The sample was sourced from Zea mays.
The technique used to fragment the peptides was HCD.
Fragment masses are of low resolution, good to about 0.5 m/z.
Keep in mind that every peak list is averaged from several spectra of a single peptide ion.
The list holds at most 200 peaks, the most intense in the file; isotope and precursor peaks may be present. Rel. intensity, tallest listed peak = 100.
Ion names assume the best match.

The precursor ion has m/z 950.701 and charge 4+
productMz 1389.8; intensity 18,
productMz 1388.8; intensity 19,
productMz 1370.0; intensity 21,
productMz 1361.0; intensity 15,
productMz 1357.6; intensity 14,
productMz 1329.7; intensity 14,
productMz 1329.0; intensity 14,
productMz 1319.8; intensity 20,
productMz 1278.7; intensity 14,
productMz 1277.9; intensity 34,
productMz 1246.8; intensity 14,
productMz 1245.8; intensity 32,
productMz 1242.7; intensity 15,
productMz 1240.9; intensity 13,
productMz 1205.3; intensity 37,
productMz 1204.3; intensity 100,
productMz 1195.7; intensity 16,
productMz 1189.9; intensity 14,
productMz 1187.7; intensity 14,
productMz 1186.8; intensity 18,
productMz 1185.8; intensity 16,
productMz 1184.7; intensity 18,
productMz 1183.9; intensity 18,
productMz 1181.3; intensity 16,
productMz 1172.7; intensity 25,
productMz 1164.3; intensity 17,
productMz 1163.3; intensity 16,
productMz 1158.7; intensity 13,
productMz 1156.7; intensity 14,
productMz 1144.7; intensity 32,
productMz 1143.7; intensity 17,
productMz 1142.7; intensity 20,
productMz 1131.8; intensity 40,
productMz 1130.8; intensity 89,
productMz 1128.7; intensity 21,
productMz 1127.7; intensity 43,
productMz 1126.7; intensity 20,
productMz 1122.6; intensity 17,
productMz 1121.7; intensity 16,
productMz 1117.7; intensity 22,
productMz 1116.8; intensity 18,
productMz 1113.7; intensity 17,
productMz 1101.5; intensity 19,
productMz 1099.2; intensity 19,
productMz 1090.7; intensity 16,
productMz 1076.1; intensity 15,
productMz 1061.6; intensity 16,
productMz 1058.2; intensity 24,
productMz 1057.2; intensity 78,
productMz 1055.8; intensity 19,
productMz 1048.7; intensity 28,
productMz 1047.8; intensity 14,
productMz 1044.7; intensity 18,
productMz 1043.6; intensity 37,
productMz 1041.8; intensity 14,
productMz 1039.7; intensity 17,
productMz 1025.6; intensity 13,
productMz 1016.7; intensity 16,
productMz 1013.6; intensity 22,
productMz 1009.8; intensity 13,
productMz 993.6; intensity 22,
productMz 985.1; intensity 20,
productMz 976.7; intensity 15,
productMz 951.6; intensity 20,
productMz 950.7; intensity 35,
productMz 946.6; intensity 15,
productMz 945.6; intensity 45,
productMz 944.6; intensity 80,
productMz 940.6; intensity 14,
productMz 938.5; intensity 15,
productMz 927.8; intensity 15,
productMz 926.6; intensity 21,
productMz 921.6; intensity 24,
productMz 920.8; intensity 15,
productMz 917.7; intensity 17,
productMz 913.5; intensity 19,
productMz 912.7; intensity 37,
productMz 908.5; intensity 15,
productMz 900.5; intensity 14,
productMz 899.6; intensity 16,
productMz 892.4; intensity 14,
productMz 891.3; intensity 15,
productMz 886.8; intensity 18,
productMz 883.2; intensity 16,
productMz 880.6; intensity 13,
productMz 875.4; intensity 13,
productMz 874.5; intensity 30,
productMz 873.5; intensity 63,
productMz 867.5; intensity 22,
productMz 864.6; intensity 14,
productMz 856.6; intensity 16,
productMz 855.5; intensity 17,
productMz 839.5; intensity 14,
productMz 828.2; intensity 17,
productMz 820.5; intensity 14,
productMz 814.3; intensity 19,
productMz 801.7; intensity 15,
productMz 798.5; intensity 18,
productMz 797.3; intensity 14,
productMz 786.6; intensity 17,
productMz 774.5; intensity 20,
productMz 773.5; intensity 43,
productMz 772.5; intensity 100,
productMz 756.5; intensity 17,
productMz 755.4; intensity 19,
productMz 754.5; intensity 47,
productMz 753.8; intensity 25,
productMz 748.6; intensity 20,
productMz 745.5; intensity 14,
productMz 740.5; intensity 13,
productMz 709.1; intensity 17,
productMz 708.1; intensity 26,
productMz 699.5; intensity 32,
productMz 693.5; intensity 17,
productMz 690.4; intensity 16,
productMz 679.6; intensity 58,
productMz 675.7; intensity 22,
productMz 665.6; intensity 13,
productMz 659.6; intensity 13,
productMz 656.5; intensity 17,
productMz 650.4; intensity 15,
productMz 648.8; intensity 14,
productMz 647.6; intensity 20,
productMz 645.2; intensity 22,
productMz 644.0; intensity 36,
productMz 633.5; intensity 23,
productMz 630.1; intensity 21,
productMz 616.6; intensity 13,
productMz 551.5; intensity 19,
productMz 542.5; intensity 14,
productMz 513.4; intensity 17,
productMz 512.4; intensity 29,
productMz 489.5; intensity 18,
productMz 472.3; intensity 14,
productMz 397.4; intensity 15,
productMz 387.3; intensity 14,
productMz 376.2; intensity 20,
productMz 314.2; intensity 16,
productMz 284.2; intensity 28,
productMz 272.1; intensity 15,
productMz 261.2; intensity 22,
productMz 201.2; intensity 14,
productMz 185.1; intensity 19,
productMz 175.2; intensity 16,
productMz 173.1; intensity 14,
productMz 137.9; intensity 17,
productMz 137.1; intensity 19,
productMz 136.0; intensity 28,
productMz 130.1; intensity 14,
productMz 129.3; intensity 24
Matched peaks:
261.2 y2 +NK
376.2 y3 +D
772.5 y6 +PWL
873.5 y7 +T
944.6 y8 +A
1043.6 y9 +V
1144.7 y10 +T
1245.8 y11 +T
867.5 b7
1101.5 b9 +SM(+15.99)
551.5 b9 2+
644.0 b11 2+ +AN
679.6 b12 2+ +A
921.6 b17 2+
993.6 b19 2+ +GS
1277.9 b23 2+
1329.0 b24 2+ +T
1025.6 y9-H2O
1126.7 y10-H2O
1127.7 y10-NH3
912.7 b17-H2O 2+
754.5 b6 or b21 3+
926.6 y8-H2O or a8
773.5 y6 iso1
874.5 y7 iso1
945.6 y8 iso1
1044.7 y9 iso1
1128.7 y10-NH3 iso1
1246.8 y11 iso1
Match: HDRPFTLSM(+15.99)ANAGPNTN(+0.98)GSQFFFTTVATPWLDNK (0.65) or HDRPFTLSM(+15.99)ANAGPN(+0.98)TNGSQFFFTTVATPWLDNK (0.20) or HDRPFTLSM(+15.99)AN(+0.98)AGPNTNGSQFFFTTVATPWLDNK (0.15)